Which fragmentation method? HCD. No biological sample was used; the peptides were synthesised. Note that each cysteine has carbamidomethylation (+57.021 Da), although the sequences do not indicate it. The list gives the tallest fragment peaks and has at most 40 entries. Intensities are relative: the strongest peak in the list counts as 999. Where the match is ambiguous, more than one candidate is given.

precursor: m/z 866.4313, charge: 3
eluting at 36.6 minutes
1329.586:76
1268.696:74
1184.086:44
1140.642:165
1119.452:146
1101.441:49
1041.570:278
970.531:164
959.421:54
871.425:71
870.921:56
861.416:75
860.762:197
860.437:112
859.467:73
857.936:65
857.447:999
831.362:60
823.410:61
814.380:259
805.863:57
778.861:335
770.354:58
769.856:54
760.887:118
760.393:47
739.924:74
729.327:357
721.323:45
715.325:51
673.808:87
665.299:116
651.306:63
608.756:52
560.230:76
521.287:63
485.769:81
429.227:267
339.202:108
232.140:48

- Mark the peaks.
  {"y(2) +GR": 232.14, "y(7)": 760.39, "y(8) +P": 857.45, "y(8)++": 429.23, "y(9) +L": 970.53, "y(9)++": 485.77, "y(10) +A": 1041.57, "y(10)++": 521.29, "y(11) +V": 1140.64, "y(12) +Q": 1268.70, "y(14)++ +PL": 739.92, "y(22)+++": 823.41, "b(7)": 831.36, "b(8) +Q": 959.42, "b(9) +C": 1119.45, "b(9)++": 560.23, "b(10)++ +P": 608.76, "b(11) +L": 1329.59, "b(11)++": 665.30, "b(12)++ +Q": 729.33, "b(13)++ +V": 778.86, "b(14)++ +A": 814.38, "b(15)++ +L": 870.92, "b(9)-H2O": 1101.44, "b(13)-H2O++": 769.86, "b(13)-NH3++": 770.35, "b(14)-NH3++": 805.86, "precursor-NH3+++": 860.76, "internal-PLQ": 339.20, "b(15)++ isotope": 871.43}

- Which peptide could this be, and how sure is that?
  EGPFREDQCPLQVALPAEKAEGR - high